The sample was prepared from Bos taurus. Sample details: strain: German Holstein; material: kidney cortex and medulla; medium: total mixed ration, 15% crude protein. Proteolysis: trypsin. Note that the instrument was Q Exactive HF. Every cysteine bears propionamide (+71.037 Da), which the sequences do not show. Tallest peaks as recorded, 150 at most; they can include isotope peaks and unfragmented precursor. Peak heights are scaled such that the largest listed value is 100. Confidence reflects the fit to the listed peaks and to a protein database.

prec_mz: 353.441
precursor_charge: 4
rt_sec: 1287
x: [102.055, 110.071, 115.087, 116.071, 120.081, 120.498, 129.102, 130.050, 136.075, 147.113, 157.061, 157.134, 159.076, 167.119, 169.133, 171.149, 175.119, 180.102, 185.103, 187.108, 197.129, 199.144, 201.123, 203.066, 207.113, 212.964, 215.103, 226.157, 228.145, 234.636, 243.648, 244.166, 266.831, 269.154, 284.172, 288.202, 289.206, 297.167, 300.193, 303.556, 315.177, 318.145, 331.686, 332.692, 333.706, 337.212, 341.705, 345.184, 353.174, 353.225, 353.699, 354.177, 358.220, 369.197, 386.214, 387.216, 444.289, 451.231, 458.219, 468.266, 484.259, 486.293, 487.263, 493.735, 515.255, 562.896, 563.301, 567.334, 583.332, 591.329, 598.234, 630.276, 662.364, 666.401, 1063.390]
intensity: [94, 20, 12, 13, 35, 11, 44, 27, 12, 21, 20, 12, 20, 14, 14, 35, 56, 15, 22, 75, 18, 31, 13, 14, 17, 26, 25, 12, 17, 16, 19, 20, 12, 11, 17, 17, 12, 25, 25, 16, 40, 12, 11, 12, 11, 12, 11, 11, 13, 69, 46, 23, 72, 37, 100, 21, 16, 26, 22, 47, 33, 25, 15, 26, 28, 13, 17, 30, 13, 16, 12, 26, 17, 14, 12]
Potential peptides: none found